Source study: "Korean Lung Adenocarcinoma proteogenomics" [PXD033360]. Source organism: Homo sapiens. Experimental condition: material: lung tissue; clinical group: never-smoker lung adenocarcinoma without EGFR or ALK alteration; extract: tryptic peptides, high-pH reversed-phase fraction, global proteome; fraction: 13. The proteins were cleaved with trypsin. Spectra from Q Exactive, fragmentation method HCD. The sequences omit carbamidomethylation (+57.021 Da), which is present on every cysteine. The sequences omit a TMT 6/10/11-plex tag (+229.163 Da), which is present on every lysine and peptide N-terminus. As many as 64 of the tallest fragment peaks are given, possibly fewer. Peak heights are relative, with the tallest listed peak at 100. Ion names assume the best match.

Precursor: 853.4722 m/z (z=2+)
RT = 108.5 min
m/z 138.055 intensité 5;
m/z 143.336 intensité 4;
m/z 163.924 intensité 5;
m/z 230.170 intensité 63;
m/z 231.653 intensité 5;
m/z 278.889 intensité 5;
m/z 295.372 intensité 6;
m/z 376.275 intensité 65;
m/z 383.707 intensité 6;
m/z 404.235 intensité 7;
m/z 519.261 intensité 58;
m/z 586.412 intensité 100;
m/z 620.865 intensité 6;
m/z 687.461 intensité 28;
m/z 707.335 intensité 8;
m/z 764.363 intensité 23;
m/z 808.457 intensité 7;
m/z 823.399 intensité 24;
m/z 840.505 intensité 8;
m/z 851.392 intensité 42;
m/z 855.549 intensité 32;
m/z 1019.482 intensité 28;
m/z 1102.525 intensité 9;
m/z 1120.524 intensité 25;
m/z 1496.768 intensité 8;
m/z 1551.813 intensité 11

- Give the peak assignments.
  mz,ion
230.170,intact tag
376.275,y1
404.235,b2
519.261,b3
586.412,y3
687.461,y4
707.335,b5
764.363,b6
823.399,a7
851.392,b7
855.549,y6
1019.482,b9
1102.525,b10-H2O
1120.524,b10

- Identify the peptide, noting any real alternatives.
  {"SSDTSGSPATPLK": 0.99}

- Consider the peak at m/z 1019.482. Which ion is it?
  The peak at m/z 1019.482 is assigned to b9, which represents the first 9 residues (SSDTSGSPA), charge 1+.

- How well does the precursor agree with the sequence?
  Theoretical m/z 853.4723; mass error -0.1 ppm.

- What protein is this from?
  Amyloid beta A4 precursor protein-binding family B member 1-interacting protein (APBB1IP, Q7Z5R6), residues 525 to 537.